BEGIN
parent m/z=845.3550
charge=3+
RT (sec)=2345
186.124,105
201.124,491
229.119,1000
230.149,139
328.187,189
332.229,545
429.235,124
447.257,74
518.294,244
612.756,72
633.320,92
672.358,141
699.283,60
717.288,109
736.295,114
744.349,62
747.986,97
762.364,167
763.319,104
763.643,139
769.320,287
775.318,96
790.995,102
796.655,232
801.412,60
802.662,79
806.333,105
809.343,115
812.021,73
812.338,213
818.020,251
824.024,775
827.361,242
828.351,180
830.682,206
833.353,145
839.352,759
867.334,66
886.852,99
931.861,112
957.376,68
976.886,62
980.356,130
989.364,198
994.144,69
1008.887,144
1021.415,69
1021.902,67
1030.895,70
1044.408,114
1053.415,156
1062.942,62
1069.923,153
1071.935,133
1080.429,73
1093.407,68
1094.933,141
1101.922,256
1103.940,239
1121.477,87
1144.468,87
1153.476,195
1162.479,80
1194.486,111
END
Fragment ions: none
Best hit: not identified

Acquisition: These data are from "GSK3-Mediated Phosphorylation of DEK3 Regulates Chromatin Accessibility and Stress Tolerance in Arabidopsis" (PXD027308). Sample source (organism): Arabidopsis thaliana. Sample details: material: seedling nuclei; time: 10 days old; genotype: DEK3 T313A-GFP (phospho-null); treatment: GFP immunoprecipitation; extract: anti-GFP pull-down of cross-linked nuclear extract. Proteolysis was carried out with trypsin. Instrument and fragmentation method: Q Exactive, HCD.